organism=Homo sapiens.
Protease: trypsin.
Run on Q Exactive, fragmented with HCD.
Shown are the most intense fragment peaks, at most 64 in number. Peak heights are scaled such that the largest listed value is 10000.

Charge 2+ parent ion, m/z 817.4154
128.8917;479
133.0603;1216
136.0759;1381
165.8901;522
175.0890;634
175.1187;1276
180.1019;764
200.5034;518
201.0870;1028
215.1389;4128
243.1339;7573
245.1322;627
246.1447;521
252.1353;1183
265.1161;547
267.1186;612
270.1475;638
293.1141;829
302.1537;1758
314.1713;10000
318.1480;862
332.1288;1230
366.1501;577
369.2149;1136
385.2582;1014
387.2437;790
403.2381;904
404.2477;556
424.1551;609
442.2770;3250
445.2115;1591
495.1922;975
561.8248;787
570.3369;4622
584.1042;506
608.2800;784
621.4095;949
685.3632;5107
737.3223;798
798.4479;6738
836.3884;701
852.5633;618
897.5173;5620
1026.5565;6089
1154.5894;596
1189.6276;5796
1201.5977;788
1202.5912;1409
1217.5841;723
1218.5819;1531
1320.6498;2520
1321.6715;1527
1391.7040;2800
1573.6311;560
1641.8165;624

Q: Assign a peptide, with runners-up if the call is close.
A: LEAMYEVIDQGPIR
Confidence in the match: very high
Other possibilities: n/a

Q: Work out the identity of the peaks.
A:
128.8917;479 [unassigned]
133.0603;1216 [unassigned]
136.0759;1381 [imm Y]
165.8901;522 [unassigned]
175.0890;634 [unassigned]
175.1187;1276 [y1]
180.1019;764 [unassigned]
200.5034;518 [unassigned]
201.0870;1028 [int(EA)]
215.1389;4128 [a2]
243.1339;7573 [b2]
245.1322;627 [unassigned]
246.1447;521 [unassigned]
252.1353;1183 [unassigned]
265.1161;547 [int(YE-CO)]
267.1186;612 [unassigned]
270.1475;638 [unassigned]
293.1141;829 [int(YE)]
302.1537;1758 [unassigned]
314.1713;10000 [b3]
318.1480;862 [unassigned]
332.1288;1230 [int(EAM)]
366.1501;577 [int(AMY)]
369.2149;1136 [unassigned]
385.2582;1014 [y3]
387.2437;790 [unassigned]
403.2381;904 [unassigned]
404.2477;556 [unassigned]
424.1551;609 [int(MYE)]
442.2770;3250 [y4]
445.2115;1591 [b4]
495.1922;975 [int(EAMY)]
561.8248;787 [unassigned]
570.3369;4622 [y5]
584.1042;506 [unassigned]
608.2800;784 [b5]
621.4095;949 [unassigned]
685.3632;5107 [y6]
737.3223;798 [b6]
798.4479;6738 [y7]
836.3884;701 [b7]
852.5633;618 [unassigned]
897.5173;5620 [y8]
1026.5565;6089 [y9]
1154.5894;596 [unassigned]
1189.6276;5796 [y10]
1201.5977;788 [unassigned]
1202.5912;1409 [unassigned]
1217.5841;723 [unassigned]
1218.5819;1531 [unassigned]
1320.6498;2520 [y11]
1321.6715;1527 [unassigned]
1391.7040;2800 [y12]
1573.6311;560 [unassigned]
1641.8165;624 [unassigned]

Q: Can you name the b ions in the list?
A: b2, b3, b4, b5, b6 and b7.

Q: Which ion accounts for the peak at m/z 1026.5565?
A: The peak at m/z 1026.5565 belongs to y9, i.e. the last 9 residues (EVIDQGPIR), charge 1+.